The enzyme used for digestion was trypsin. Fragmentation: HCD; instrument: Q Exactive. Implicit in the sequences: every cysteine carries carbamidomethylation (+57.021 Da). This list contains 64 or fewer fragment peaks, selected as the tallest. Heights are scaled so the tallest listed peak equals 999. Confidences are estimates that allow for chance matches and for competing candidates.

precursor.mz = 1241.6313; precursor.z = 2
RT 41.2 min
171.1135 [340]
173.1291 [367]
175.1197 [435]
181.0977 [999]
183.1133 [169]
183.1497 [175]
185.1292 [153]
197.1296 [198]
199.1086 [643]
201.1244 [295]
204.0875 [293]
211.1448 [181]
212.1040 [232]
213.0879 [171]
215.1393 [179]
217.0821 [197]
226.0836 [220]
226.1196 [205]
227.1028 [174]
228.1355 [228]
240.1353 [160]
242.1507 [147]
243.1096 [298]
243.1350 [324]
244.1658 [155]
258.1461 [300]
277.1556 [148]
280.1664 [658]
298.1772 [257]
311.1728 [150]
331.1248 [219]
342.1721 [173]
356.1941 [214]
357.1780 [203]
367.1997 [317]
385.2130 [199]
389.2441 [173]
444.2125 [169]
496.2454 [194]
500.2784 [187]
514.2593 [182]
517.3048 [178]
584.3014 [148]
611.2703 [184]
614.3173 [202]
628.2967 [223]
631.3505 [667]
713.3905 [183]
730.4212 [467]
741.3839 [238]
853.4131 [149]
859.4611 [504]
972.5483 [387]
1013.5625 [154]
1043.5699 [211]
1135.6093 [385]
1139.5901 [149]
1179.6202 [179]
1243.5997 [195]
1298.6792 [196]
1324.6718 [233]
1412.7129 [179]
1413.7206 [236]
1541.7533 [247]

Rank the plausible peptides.
SIPTVSENLENYYLEVNQLEK (0.99)

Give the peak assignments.
* 173.1291 = a2
* 183.1133 = b2-H2O
* 201.1244 = b2
* 258.1461 = y2-H2O
* 280.1664 = b3-H2O
* 298.1772 = b3
* 356.1941 = NQL internal
* 357.1780 = ENL internal
* 385.2130 = PTVS internal
* 389.2441 = y3
* 444.2125 = SENL internal
* 500.2784 = y4-NH3
* 514.2593 = PTVSE internal
* 517.3048 = y4
* 614.3173 = y5-NH3
* 628.2967 = PTVSEN internal
* 631.3505 = y5
* 713.3905 = y6-NH3
* 730.4212 = y6
* 859.4611 = y7
* 972.5483 = y8
* 1135.6093 = y9
* 1298.6792 = y10
* 1412.7129 = y11
* 1413.7206 = y11 isotope
* 1541.7533 = y12